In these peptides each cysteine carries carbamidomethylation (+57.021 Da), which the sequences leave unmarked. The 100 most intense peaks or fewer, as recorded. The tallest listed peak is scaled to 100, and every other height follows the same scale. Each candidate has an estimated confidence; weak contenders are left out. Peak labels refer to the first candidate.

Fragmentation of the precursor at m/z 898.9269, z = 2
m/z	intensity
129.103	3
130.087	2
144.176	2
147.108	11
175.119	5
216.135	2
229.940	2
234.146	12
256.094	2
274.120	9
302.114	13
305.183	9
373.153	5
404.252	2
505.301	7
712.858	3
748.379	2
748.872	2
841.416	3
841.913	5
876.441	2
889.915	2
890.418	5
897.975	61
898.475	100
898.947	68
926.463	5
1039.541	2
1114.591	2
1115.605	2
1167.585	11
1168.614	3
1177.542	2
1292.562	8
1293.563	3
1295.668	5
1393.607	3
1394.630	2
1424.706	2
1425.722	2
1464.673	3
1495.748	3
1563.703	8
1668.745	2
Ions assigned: y2 = 234.15, y3 = 305.18, y4 = 404.25, y5 = 505.30, y9 = 926.46, y10 = 1039.54, y12 = 1167.59, y13 = 1295.67, y14 = 1424.71, y14^2+ = 712.86, y15 = 1495.75, y15^2+ = 748.38, y16^2+ = 841.42, b2 = 302.11, b3 = 373.15, b12 = 1292.56, b13 = 1393.61, b15 = 1563.70, y1-H2O = 129.10, y1-NH3 = 130.09, y2-H2O = 216.14, a2 = 274.12, p-H2O^2+ = 889.92, p-NH3^2+ = 890.42, y16^2+ 13C = 841.91, b12 13C = 1293.56
Match: DWAEQGALGNLDTVASK plus a sodium ion in place of a proton (+21.982 Da), site not determined (90%)

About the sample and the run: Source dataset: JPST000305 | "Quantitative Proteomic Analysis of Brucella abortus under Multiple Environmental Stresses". Sample: Brucella abortus. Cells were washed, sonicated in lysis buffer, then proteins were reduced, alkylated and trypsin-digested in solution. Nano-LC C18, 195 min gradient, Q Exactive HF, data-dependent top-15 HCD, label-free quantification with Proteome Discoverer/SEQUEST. The sample: strain: 104-M; material: cells. The protease here was trypsin.